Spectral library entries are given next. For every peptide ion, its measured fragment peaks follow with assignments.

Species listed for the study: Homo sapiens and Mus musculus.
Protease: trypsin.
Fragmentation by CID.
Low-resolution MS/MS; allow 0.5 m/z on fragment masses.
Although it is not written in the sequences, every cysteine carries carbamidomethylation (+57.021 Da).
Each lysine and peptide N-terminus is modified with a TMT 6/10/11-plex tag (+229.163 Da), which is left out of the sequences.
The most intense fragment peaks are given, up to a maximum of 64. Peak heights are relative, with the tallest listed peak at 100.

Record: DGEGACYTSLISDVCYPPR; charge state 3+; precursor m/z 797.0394
351.26 4
369.08 76 <y3>
370.08 15 <y3 M+1>
376.36 4
532.10 18 <y4>
533.11 6 <y4 M+1>
542.43 6
553.22 14
567.92 18
576.31 8
577.13 5
625.19 6
627.72 5
633.37 59 <b10-H2O++>
642.18 15 <b10++>
659.18 5 <b5>
692.32 26 <y5>
698.97 85 <b11++>
700.32 4
733.81 5
742.35 30 <b12++>
743.33 4
764.81 9
766.03 4
767.49 4
770.46 4
774.95 10
775.79 8
778.53 5
779.19 6
782.09 4
783.34 11
784.34 5
785.14 13
787.95 39
788.84 4
791.57 6
819.30 7 <b6>
840.16 5
849.55 100 <b14++>
851.16 8
858.05 4
875.25 5
884.00 37
884.96 4
906.52 29 <y7>
921.13 10
929.80 25 <y16++ or b15++>
965.63 70
982.35 6 <b7>
993.31 42 <y8>
994.33 15
1002.07 10 <b16-H2O++>
1010.99 46 <b16++>
1040.39 9
1059.91 7
1083.51 7
1106.34 17 <y9>
1108.31 8
1152.21 7
1170.33 4 <b9>
1283.31 12 <b10>
1396.27 16 <b11>
1397.31 6 <b11 M+1>
Confidence in the match: 0.99

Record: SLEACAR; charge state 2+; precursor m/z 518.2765
158.02 6 <y1-NH3>
175.10 16 <y1>
176.12 2
186.07 3
229.06 9 <y2-NH3>
230.09 22
232.01 3
246.04 6 <y2>
289.09 5 <a1>
315.64 7
317.10 19 <b1>
350.12 9
372.07 2
385.65 3
389.11 7 <y3-NH3>
402.24 6 <a2>
406.03 4 <y3>
412.25 3 <b2-H2O>
430.23 17 <b2>
460.11 4 <y4-NH3>
463.70 7
472.73 33
474.23 3
477.13 87 <y4>
478.25 12 <y4 M+1>
486.44 5
488.26 3
495.24 3
497.26 10
500.53 5
503.24 11
509.37 49 <prec-H2O++>
531.29 11 <a3>
558.43 3
559.24 100 <b3>
560.42 9 <b3 M+1>
602.22 3
606.08 15 <y5>
607.30 2
612.17 3 <b4-H2O>
630.32 40 <b4>
631.49 4 <b4 M+1>
647.19 2
699.45 19
719.41 27 <y6>
762.38 9 <a5>
770.41 7
772.28 4 <b5-H2O>
773.30 3 <b5-H2O M+1>
788.27 2
789.52 3
790.48 50 <b5>
806.33 27
807.37 4
833.43 5 <a6>
843.38 3 <b6-H2O>
860.15 6
861.45 38 <b6>
863.57 7
877.29 19
878.28 49
879.30 36
880.29 34
881.47 37
Confidence in the match: 0.99

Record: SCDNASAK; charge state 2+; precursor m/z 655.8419
230.32 19
344.33 8
373.40 5
376.05 21
443.48 5
444.71 20
447.56 8
448.61 5
476.80 7
520.15 11
521.12 10
534.26 15 <y3>
535.83 7
553.42 5
578.66 17
579.32 7
585.25 5
589.18 7
589.98 5
590.81 5
592.20 100 <b3>
593.50 10
602.33 6
605.23 8 <y4>
608.40 6
610.40 12
611.94 7
620.21 7
622.89 8
623.90 31
624.75 8
632.59 9
633.59 24
634.89 6
635.79 10
637.94 71
640.74 9
644.27 8
647.01 60 <prec-H2O++>
648.27 5
702.84 8
706.20 12 <b4>
719.37 99 <y5>
720.65 12
777.33 6 <b5>
778.27 6
790.29 10
791.29 6
827.81 5
834.36 8 <y6>
864.32 7 <b6>
881.61 6
953.46 9
954.33 6
994.49 8 <y7>
1081.32 13
1082.23 12
1137.36 6
1152.28 23
1153.49 35
1154.48 27
1155.44 26
1156.35 30
1157.50 8
Confidence in the match: 0.99

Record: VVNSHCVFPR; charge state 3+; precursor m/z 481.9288
175.09 3 <y1>
255.08 3 <y2-NH3>
272.14 7 <y2>
329.03 7
339.58 5
345.41 11
352.22 8
361.02 30
369.74 64
374.70 15 <b5-H2O++>
376.18 11
383.01 3
383.73 36 <b5++>
392.32 17
408.29 26 <y6++>
418.09 11
419.14 33 <y3>
420.44 4
428.06 5
439.46 3
441.07 4
442.66 4
445.57 7
447.21 7
449.77 34
451.65 13 <y7++>
454.95 11
456.51 6
460.35 6
461.39 3
463.76 65 <b6++>
465.86 11
467.73 16
469.37 34
470.34 20
473.30 15
475.92 77 <prec-H2O+++>
499.29 15
500.49 7
513.35 20 <b7++>
516.52 6
518.17 51 <y4>
519.17 14 <y4 M+1>
526.28 4
534.86 15
542.21 18 <b3>
543.19 4 <b3 M+1>
559.17 6
572.59 4
578.27 3
586.96 14 <b8++>
601.30 5 <a4>
611.19 11 <b4-H2O>
612.28 4
629.27 47 <b4>
630.32 9 <b4 M+1>
643.57 6
644.95 7
661.24 3 <y5-NH3>
678.28 100 <y5>
679.43 25 <y5 M+1>
755.35 4
766.54 11
815.29 3 <y6>
Confidence in the match: 0.99